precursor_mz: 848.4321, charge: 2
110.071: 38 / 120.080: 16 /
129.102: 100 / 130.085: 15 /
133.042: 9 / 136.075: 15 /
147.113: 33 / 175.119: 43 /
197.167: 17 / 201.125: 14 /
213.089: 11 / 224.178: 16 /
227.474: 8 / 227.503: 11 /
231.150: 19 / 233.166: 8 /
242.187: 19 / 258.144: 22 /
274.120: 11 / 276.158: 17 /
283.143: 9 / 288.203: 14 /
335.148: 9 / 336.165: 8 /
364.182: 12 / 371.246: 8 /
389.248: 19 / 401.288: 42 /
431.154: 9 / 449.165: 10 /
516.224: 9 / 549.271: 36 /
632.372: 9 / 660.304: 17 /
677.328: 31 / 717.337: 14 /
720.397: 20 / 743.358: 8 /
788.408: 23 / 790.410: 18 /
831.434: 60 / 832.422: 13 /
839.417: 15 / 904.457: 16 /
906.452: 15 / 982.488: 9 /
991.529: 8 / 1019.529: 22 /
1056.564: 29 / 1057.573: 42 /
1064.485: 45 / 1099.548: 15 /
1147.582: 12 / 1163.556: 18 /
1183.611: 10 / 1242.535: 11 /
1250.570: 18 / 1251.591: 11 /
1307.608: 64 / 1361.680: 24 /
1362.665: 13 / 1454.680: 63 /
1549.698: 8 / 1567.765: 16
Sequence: KLFGSVC(+57.02)NIQC(+57.02)LEK
Estimated probability: 99%
Molecular formula: C73H122N20O22S2; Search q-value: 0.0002; Protein's organism: Bos taurus
Labelled peaks: 147.113 y1 +K, 276.158 y2 +E, 549.271 y4 +C(+57.02)L, 677.328 y5 +Q, 790.410 y6 +I, 904.457 y7 +N, 1064.485 y8 +C(+57.02), 1163.556 y9 +V, 1250.570 y10 +S, 1454.680 y12 +FG, 1567.765 y13 +L, 242.187 b2 +KL, 389.248 b3 +F, 632.372 b6 +GSV, 906.452 b8 +C(+57.02)N, 1019.529 b9 +I, 1147.582 b10 +Q, 1307.608 b11 +C(+57.02), 129.102 y1-H2O, 130.085 y1-NH3, 258.144 y2-H2O, 660.304 y5-NH3, 224.178 b2-H2O, 371.246 b3-H2O, 839.417 p-H2O++, 274.120 C(+57.02)L internal, 516.224 C(+57.02)NIQ internal, 120.080 F immonium, 133.042 C(cam) immonium

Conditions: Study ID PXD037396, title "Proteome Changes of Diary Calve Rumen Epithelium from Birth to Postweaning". The sample was sourced from Bos taurus. Cleaved with trypsin. The mass spectrometer used was Q Exactive HF, with HCD as the fragmentation method.